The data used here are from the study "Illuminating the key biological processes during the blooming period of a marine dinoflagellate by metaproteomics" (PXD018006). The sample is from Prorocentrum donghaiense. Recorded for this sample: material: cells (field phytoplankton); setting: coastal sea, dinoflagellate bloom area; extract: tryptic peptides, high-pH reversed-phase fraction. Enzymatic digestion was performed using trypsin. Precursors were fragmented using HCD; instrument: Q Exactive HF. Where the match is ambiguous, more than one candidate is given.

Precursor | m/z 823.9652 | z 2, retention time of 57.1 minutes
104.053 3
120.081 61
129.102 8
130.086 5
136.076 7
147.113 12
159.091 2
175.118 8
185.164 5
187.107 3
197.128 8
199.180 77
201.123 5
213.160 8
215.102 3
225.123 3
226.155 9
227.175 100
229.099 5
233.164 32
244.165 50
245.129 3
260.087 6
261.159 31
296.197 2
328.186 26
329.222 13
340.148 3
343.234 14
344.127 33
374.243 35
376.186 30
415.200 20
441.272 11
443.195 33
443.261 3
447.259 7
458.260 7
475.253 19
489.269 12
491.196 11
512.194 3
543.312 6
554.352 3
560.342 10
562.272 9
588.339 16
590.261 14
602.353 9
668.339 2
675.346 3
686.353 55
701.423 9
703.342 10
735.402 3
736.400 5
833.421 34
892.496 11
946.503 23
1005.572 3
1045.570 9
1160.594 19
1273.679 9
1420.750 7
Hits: {"ILFLDVLFPMDVPK": "near certain"}
Molecular formula: C81H127N15O19S | Theoretical neutral mass: 1645.9153 Da | Precursor mass error: +0.3 ppm | Matched intensity: 83% | Protein: UDP-glucose:glycoprotein glucosyltransferase (PCOR1329_LOCUS4790, A0ABN9PT28)
Interpreted peaks:
104.053: immonium M
120.081: immonium F
129.102: y1-H2O
130.086: y1-NH3
147.113: y1
185.164: int VL-CO
187.107: int DV-CO
197.128: int VP
199.180: a2
213.160: int VL
215.102: int DV
226.155: y2-H2O
227.175: b2
229.099: int PM
233.164: int LF-CO
244.165: y2
245.129: int FP
261.159: int LF
328.186: int LDV
343.234: y3
344.127: int PMD
374.243: b3
376.186: int FLD
441.272: int LDVL
443.195: int PMDV
458.260: y4
475.253: int FLDV
489.269: int LFLD
491.196: int FPMD
602.353: b5
668.339: y6-H2O
686.353: y6
701.423: b6
833.421: y7
946.503: y8
1045.570: y9
1160.594: y10
1273.679: y11
1420.750: y12